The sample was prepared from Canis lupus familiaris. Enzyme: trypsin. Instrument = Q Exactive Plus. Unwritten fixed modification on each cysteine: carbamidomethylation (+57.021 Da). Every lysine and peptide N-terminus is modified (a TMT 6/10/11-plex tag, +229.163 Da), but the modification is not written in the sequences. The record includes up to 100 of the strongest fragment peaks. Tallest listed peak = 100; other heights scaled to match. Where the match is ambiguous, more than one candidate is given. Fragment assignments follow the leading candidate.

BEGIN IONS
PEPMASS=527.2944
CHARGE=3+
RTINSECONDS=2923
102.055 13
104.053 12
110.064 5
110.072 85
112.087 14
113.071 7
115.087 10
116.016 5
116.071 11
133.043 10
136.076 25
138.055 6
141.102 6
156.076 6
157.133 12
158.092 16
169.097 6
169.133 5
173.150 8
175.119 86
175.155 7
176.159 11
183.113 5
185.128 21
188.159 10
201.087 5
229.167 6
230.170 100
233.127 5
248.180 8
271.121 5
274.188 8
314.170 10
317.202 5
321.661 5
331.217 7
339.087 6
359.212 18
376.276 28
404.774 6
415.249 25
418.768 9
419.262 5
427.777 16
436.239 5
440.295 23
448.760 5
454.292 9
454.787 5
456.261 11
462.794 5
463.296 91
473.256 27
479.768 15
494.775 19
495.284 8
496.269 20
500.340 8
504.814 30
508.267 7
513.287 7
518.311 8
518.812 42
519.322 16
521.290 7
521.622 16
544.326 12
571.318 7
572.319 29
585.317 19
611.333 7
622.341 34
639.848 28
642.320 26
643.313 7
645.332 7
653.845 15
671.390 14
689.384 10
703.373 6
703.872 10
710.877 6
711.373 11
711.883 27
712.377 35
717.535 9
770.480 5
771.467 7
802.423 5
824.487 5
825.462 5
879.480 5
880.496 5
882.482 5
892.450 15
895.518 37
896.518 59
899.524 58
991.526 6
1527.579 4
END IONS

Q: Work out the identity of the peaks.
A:
y1	175.119
y2	274.188
y5	622.341
y10++	611.333
b1	359.212
b2	473.256
b3	572.319
b4	671.390
b5	802.423
b6++	479.768
b8++	585.317
b9++	653.845
b10++	703.373
y1-NH3	158.092
y4-NH3	508.267
y7-NH3	892.450
y8-NH3	991.526
y8-NH3++	496.269
b9-NH3++	645.332
a1	331.217
a3	544.326
precursor-H2O+++	521.290
precursor-NH3+++	521.622
imm. E	102.055
imm. M	104.053
imm. H	110.072
imm. R-NH3	112.087
tag ion	230.170

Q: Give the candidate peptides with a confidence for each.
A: ENVVMRPNHVR
Probability: 99%

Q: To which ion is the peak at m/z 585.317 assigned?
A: The m/z 585.317 peak is b8++, meaning the first 8 residues (ENVVMRPN), charge 2+.

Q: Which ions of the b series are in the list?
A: b1, b2, b3, b4, b5, b6, b8, b9 and b10.